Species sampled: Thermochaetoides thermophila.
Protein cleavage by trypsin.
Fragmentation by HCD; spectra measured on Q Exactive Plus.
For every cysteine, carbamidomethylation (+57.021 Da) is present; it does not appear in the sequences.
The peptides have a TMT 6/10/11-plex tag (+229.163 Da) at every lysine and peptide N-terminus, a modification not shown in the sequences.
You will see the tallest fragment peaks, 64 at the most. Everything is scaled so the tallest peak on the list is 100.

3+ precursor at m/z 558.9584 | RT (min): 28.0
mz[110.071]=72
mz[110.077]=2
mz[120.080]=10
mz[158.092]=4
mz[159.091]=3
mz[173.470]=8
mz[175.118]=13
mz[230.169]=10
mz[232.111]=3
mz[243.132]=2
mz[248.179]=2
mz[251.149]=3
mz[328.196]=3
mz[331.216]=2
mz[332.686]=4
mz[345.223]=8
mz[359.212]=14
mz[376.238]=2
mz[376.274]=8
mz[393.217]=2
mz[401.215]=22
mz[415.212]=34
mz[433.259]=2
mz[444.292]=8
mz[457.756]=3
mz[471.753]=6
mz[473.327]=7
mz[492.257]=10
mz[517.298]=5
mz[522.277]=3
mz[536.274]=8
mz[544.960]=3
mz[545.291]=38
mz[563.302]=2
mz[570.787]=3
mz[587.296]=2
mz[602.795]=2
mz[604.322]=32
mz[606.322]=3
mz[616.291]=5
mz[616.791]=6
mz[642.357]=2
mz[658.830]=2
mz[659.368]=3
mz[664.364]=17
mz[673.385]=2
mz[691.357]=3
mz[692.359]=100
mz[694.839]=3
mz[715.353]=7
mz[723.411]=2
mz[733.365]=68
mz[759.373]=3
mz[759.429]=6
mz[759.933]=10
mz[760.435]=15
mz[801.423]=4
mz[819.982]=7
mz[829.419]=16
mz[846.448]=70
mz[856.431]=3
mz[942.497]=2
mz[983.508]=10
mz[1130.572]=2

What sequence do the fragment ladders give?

Neutral mass 1673.853 Da (precursor m/z 558.9584, 3+).

y ions in order from the C-terminus, measured from water plus a proton (19.018):
y1 175.118: +156.100 = R
y3 345.223: +170.105 = a gap that may be A + V, or G + L/I (this step gives no order)
y4 444.292: +99.069 = V
y5 604.322: +160.030 = C(+57.02)
y6 733.365: +129.043 = E
y7 846.448: +113.083 = L/I
y8 983.508: +137.060 = H
y9 1130.572: +147.064 = F
From the last y ion to the intact peptide (MH+): 544.29 = a gap that may be E + W, after taking off the terminal +229.16 (this step gives no order)

With a proton (1.007) as the starting point, the b ladder from the N-terminus reads:
b1 359.212: +358.205 = E with the terminal +229.16
b2 545.291: +186.079 = W
b3 692.359: +147.068 = F
b4 829.419: +137.060 = H
b5 942.497: +113.078 = L/I

Together the steps give EWFHLECV[gap 170.105]R, with each open stretch written as its mass. L stands for leucine or isoleucine, which have the same mass.

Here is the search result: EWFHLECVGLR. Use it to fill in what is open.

Gap 170.105 -> GL (170.106)
Calculated mass 1673.855 Da; observed 1673.853 Da.

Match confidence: 0.99
Fragment ions: immonium H (110.07) | immonium F (120.08) | y1-NH3 (158.09) | immonium W (159.09) | y1 (175.12) | cleaved tag (230.17) | internal LE (243.13) | internal HL (251.15) | y3-NH3 (328.20) | a1 (331.22) | y3 (345.22) | b1 (359.21) | b4++ (415.21) | y4 (444.29) | b5++ (471.75) | y8++ (492.26) | a2 (517.30) | b6++ (536.27) | b2 (545.29) | y5-NH3 (587.30) | y5 (604.32) | b7++ (616.29) | b7++ M+1 (616.79) | y10++ (658.83) | a3 (664.36) | b3 (692.36) | y6-H2O (715.35) | y6 (733.37) | a4 (801.42) | b4 (829.42) | y7 (846.45) | b5 (942.50) | y8 (983.51) | y9 (1130.57)